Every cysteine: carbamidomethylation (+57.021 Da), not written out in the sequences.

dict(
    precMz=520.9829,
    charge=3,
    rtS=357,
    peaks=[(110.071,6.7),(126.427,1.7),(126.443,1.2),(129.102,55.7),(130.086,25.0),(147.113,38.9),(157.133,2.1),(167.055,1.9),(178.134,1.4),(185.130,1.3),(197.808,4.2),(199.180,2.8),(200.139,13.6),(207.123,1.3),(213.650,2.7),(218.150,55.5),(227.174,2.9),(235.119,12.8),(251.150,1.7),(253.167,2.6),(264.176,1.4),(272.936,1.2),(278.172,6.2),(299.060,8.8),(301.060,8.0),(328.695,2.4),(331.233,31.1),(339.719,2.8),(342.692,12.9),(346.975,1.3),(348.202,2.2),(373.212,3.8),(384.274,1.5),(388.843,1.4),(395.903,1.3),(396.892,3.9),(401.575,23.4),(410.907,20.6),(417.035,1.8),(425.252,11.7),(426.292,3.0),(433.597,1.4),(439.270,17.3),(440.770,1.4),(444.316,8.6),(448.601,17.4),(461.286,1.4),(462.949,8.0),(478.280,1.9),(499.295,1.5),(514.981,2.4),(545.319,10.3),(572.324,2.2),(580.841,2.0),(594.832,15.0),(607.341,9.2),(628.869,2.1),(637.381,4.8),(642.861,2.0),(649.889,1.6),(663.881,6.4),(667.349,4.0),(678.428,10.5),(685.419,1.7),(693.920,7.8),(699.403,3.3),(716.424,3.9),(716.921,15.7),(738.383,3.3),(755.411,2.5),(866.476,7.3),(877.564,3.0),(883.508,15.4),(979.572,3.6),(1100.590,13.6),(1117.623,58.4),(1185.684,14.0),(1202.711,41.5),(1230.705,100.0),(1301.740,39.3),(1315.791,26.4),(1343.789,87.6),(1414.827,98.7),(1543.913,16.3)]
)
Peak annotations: immonium H 110.071 | y(1)-H2O 129.102 | y(1)-NH3 130.086 | y(1) 147.113 | int(LA-CO) 157.133 | int(LA) 185.130 | int(IL-CO) 199.180 | y(2)-H2O 200.139 | int(PH-CO) 207.123 | b(3)^2 213.650 | y(2) 218.150 | int(IL) 227.174 | int(PH) 235.119 | int(HI) 251.150 | b(2)-NH3 253.167 | b(4)^2 278.172 | y(3) 331.233 | y(6)^2 339.719 | b(5)^2 342.692 | int(PHI) 348.202 | b(3) 426.292 | y(4) 444.316 | int(PHIL) 461.286 | precursor-H2O^3 514.981 | b(10)-NH3^2 607.341 | b(11)-NH3^2 663.881 | b(5)-NH3 667.349 | y(6) 678.428 | b(12)-NH3^2 699.403 | b(6)-NH3 738.383 | b(6) 755.411 | b(7)-NH3 866.476 | y(8) 877.564 | b(7) 883.508 | b(9)-NH3 1100.590 | b(9) 1117.623 | a(10) 1202.711 | b(10) 1230.705 | a(11) 1315.791 | b(11) 1343.789 | b(12) 1414.827
Candidate peptides: {"LRREEAKPHILAK": "99%"}
Chemical formula: C69H121N23O18
Precursor error: +0.6 ppm
Intensity explained: 73%
Bonds covered: 9 of 12
Protein match: 2-methylcitrate dehydratase (SMACR_01359, A0A8S8ZW27)
Protein positions: 506-518
Organism: Sordaria macrospora
Measured neutral mass: 1559.927 Da
Stretches of unproven order: L1-R3, P8-H9

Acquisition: Organism(s): Sordaria macrospora. Sample conditions: strain: R19027 (wild type); genotype: wild type; genome: PRJNA391581; material: mycelium; time: 7 days; medium: BMM liquid medium; method: trypsin digestion, pH 8. Protein digestion was performed with trypsin.